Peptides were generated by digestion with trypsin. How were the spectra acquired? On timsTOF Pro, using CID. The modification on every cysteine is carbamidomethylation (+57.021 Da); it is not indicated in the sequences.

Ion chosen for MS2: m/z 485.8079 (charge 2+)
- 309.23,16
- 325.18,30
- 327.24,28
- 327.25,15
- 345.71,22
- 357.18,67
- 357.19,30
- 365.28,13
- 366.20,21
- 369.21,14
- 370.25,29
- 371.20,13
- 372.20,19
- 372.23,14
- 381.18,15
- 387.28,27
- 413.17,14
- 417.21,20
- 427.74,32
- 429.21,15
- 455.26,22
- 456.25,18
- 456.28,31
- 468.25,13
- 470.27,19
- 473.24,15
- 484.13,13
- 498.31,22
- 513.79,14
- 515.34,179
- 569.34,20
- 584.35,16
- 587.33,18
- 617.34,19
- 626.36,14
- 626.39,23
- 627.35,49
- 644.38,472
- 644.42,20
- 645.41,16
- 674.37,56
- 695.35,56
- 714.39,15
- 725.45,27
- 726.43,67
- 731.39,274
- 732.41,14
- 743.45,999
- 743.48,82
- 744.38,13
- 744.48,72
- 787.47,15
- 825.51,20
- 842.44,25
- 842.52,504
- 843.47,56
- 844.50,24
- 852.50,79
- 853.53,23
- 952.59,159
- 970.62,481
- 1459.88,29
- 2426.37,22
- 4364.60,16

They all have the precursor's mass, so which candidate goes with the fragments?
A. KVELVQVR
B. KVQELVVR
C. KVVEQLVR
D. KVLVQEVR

C; KVVEQLVR. b and y ions matched in the spectrum: 2 for A, 2 for B, 7 for C and 2 for D.

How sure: 0.99
Interpreted peaks:
ion	m/z
b3-H2O	309.23
b3	327.24
int. VEQ	357.18
y3-NH3	370.25
int. EQL	371.20
y6++	372.23
int. VVEQ	456.25
b4	456.28
y4-NH3	498.31
y4	515.34
b5	584.35
y5-H2O	626.36
y5-NH3	627.35
y5	644.38
y6-H2O	725.45
y6-NH3	726.43
y6	743.45
y7	842.52
precursor	970.62